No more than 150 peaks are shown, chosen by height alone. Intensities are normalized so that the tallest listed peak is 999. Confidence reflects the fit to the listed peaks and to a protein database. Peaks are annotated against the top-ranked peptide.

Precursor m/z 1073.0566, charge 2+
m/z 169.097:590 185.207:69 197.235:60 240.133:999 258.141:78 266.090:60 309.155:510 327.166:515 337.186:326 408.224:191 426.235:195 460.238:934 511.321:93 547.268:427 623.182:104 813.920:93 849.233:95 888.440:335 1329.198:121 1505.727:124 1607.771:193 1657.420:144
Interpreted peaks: 460.24 [y4], 547.27 [y5], 888.44 [y8], 1505.73 [y15], 169.10 [b2], 240.13 [b3], 327.17 [b4], 426.24 [b5], 258.14 [y2-H2O], 309.16 [b4-H2O], 408.22 [b5-H2O]
Hits:
#1 PAASVLTSGSTTAINNLSPSEK [90%]
Molecular formula: C90H153N25O35
Calculated mass: 2144.0961 Da
Precursor mass error: +1.2 ppm
Backbone bonds with an ion: 8 of 21

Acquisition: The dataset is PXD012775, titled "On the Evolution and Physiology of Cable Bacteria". Material from Candidatus Electronema was analysed. Experimental condition: material: freshwater sediment enrichment lysate. The digestion used trypsin. For these measurements the instrument was Q Exactive. Fragment m/z values are singly charged equivalents where a charge could be assigned, and as recorded otherwise.